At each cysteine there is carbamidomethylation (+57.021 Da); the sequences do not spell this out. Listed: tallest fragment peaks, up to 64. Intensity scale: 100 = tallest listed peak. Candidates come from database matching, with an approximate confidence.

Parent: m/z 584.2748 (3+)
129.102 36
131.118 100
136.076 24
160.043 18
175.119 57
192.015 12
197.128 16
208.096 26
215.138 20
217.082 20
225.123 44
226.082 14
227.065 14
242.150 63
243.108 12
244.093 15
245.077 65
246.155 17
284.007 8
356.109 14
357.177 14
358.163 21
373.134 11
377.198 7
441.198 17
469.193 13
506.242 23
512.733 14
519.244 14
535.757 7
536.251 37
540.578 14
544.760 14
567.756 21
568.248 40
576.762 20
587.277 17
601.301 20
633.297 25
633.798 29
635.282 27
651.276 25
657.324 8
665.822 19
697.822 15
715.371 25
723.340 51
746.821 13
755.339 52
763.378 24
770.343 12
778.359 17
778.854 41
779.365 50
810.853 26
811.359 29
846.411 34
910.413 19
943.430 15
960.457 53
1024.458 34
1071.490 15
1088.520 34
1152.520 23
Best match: LQDEIQNM[+15.9949]KEEMAR
Probability correct: 99%
Alternative assignments: -
Mods: oxidation on M8 | Calculated mass: 1749.8026 Da | Share of listed intensity explained: 55% | Bonds covered: 12 of 13 | From protein: Vimentin (VIM, P08670) | Measured neutral mass: 1749.803 Da | Residues whose order the peaks leave open: L1-Q2
Labelled peaks: b2 (242.150), y1 (175.119), y8-CH4SO (960.457), y12²⁺ (755.339), y12-CH4SO²⁺ (723.340), b2-NH3 (225.123), y9-NH3²⁺ (568.248), y9-CH4SO (1088.520), y7-CH4SO (846.411), y8 (1024.458), y13-NH3²⁺ iso1 (811.359), y10²⁺ iso1 (633.798), y5 (635.282), y13-NH3²⁺ (810.853), y10²⁺ (633.297), y6 (763.378), y4 (506.242), y9 (1152.520), DEI internal (358.163), y9-H2O²⁺ (567.756), y9²⁺ (576.762), y10-CH4SO²⁺ (601.301), y7 (910.413), y11-CH4SO²⁺ (665.822), y2 (246.155), y11²⁺ (697.822), y9-CH4SO²⁺ (544.760), y8²⁺ (512.733), b3 (357.177), y12-NH3²⁺ (746.821), b4-NH3 (469.193), QDE internal (373.134), y3 (377.198)

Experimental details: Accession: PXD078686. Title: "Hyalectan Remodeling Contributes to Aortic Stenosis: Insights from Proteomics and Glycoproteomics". Biological source: Homo sapiens. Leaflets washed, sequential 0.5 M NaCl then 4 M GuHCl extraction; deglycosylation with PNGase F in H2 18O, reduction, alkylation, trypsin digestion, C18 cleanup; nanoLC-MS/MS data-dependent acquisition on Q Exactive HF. Conditions of this sample: material: aortic valve leaflet; extract: 4 M guanidine hydrochloride extract (core matrisome), deglycosylated. The digest was prepared with trypsin. These are HCD spectra acquired on Q Exactive HF.